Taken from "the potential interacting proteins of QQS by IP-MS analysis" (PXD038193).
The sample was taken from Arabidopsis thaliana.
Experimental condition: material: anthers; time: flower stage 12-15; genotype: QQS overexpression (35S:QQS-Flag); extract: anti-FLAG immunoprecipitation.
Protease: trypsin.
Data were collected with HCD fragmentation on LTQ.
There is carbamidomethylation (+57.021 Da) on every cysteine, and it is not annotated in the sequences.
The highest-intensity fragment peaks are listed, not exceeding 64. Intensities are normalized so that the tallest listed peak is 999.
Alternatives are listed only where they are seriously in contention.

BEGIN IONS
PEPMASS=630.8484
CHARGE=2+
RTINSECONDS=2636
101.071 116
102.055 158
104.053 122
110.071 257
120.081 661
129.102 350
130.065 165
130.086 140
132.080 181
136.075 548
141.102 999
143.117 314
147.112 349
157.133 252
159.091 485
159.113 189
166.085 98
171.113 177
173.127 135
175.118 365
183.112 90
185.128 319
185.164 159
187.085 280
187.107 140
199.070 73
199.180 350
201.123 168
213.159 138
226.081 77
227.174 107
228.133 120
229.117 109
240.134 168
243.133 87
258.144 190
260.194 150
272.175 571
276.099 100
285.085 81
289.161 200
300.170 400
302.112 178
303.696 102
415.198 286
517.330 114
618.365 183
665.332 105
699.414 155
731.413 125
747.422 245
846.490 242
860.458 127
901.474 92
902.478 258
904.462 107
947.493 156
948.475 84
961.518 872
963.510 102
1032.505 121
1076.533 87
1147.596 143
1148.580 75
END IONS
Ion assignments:
y1 147.11
y2 260.19
y5 517.33
y7 747.42
y8 846.49
y9 961.52
y10 1147.60
b2 300.17
b3 415.20
y1-H2O 129.10
y1-NH3 130.09
a2 272.18
int GSL-H2O 240.13
int GSL 258.14
Imm-E 102.06
Imm-W 159.09
Proposed peptides: {"LWDVETGSLIK": "very strong"}
Chemical formula: C58H93N13O18
Calculated mass: 1259.6762 Da
Intensity explained: 34%
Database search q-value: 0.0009
Observed mass: 1259.682 Da
Stretches of unproven order: E5-T6, G7-L9